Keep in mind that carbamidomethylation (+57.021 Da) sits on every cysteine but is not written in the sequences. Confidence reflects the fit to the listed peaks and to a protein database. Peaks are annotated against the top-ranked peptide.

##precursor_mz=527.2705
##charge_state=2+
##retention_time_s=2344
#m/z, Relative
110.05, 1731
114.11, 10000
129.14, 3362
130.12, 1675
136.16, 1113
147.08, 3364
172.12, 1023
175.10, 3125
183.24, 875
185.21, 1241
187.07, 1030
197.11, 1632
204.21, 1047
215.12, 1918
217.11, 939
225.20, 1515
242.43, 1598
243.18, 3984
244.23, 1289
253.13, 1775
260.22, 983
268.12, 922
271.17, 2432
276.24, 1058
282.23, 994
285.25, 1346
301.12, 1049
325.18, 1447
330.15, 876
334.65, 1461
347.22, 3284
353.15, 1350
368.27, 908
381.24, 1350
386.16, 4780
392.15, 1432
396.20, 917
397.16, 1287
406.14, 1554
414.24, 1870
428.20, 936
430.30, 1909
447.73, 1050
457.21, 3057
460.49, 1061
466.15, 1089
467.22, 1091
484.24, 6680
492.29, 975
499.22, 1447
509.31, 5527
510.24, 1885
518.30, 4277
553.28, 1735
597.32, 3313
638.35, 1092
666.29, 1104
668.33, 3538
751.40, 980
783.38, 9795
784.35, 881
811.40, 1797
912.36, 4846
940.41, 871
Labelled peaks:
mz,ion
175.10,y1
276.24,y2
347.22,y3
484.24,y4
597.32,y5
668.33,y6
334.65,y6++
783.38,y7
392.15,y7++
912.36,y8
271.17,b2
386.16,b3
457.21,b4
330.15,y3-NH3
467.22,y4-NH3
253.13,b2-H2O
114.11,a1
243.18,a2
518.30,precursor-H2O++
110.05,immonium H
784.35,y7 iso1
Possible peptides:
- [Acetyl]-VEDALHATR | very likely, 85%
Precursor error: +1.3 ppm
Backbone bonds with an ion: 8 of 8
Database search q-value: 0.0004
Stretches of unproven order: none

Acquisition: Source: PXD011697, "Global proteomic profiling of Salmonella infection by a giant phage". The biological source of the sample is Salmonella phage SPN3US. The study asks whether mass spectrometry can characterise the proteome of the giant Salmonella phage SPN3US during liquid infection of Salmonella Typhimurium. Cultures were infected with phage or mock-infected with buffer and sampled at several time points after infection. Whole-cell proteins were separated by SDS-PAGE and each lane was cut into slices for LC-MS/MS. Recorded for this sample: material: cells; medium: M9CA medium with glucose. enzyme=trypsin. Which instrument? Orbitrap Fusion Lumos. Expect fragment mass errors of up to 0.5 m/z.